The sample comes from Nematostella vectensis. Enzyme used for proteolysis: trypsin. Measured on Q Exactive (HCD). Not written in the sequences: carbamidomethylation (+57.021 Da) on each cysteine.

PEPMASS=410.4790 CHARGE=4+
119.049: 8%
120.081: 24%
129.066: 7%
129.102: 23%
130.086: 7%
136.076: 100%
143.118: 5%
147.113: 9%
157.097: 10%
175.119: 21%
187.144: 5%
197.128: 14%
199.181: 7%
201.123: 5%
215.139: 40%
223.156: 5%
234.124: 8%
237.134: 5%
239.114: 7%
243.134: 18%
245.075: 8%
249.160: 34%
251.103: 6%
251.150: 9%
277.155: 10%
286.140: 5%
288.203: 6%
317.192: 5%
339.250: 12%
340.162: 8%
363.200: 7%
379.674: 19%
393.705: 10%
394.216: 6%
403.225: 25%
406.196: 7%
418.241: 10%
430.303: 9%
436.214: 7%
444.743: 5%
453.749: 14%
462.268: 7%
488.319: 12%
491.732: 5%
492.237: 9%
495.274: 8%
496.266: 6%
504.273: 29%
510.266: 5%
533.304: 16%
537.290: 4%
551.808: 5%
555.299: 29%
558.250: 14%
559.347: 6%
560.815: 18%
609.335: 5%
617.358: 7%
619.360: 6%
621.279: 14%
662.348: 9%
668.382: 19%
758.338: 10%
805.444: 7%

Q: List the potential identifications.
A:
- YLEIITTHLHTAAR (99%)

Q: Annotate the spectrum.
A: Imm-Y at 136.076, y1 at 175.119, internal-IT-CO at 187.144, internal-IT-H2O at 197.128, internal-IT at 215.139, internal-HL-CO at 223.156, internal-TH at 239.114, internal-LE at 243.134, a2 at 249.160, internal-HL at 251.150, b2 at 277.155, y3 at 317.192, internal-TTH at 340.162, y7-H2O^2 at 394.216, y7^2 at 403.225, b3 at 406.196, y4 at 418.241, y8-H2O^2 at 444.743, y8^2 at 453.749, y9^2 at 504.273, y5-H2O at 537.290, y10-H2O^2 at 551.808, y5 at 555.299, y10^2 at 560.815, y11^2 at 617.358, y6 at 668.382, y7 at 805.444